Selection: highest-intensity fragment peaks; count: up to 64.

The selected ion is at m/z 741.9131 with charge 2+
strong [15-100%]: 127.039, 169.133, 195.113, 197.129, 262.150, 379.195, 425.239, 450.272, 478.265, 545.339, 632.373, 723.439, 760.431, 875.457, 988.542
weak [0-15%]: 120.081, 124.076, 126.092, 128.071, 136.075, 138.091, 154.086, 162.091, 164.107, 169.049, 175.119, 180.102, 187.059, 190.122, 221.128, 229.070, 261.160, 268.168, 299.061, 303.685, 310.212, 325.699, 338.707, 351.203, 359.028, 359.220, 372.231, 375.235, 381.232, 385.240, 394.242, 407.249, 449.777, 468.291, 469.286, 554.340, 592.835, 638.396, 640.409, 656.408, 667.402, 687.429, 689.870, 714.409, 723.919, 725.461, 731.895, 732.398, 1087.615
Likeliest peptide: QGLPVLDQSGLISR - probable
Formula: C64H111N19O21 | Explained intensity: 40% | Cleavages seen: 10 of 13 | Order not shown by the fragments: Q1-L3, G10-L11
Labelled peaks:
- 175.119: y1
- 262.150: y2
- 268.168: int(GLP)
- 310.212: int(LPV)
- 375.235: y3
- 379.195: b4-NH3
- 425.239: int(PVLD)
- 478.265: b5-NH3
- 545.339: y5
- 592.835: y11^2
- 632.373: y6
- 760.431: y7
- 875.457: y8
- 988.542: y9
- 1087.615: y10

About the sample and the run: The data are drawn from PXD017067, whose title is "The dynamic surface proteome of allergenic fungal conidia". Sample details: organism: Alternaria alternata; material: resting conidia. Enzyme used for proteolysis: trypsin. Spectra from Q Exactive.